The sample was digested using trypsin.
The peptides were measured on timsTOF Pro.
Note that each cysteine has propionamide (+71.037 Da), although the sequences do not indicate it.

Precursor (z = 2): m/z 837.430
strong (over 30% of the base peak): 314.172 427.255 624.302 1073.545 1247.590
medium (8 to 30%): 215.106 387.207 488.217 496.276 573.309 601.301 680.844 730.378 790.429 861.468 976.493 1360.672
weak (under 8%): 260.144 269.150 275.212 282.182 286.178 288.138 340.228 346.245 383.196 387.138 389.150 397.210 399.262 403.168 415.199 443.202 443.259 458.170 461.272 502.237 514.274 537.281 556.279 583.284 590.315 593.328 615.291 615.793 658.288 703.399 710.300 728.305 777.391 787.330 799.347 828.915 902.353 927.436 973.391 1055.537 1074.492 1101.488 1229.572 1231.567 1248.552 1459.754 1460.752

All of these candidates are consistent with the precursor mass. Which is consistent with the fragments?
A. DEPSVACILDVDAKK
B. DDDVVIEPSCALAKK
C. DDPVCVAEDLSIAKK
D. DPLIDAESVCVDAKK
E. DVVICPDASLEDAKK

DVVICPDASLEDAKK, candidate E. Ion types: b and y; matched: 3 for A, 2 for B, 2 for C, 3 for D and 20 for E.

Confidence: confident
Peak identities: {"y2": 275.212, "y3": 346.245, "y4": 461.272, "y5": 590.315, "y6": 703.399, "y7": 790.429, "y8": 861.468, "y9": 976.493, "y10": 1073.545, "y10^2+": 537.281, "y11": 1247.590, "y11^2+": 624.302, "y12": 1360.672, "y12^2+": 680.844, "y13": 1459.754, "y13^2+": 730.378, "b2": 215.106, "b3": 314.172, "b4": 427.255, "b5": 601.301, "y4-H2O": 443.259, "y7-NH3^2+": 387.207, "y10-H2O": 1055.537, "y11-H2O": 1229.572, "y11-H2O^2+": 615.291, "y11-NH3^2+": 615.793, "b5-H2O": 583.284, "a3": 286.178, "a4": 399.262, "a5": 573.309, "prec-NH3^2+": 828.915, "IC-CO internal": 260.144, "IC internal": 288.138, "CPDA internal": 458.170}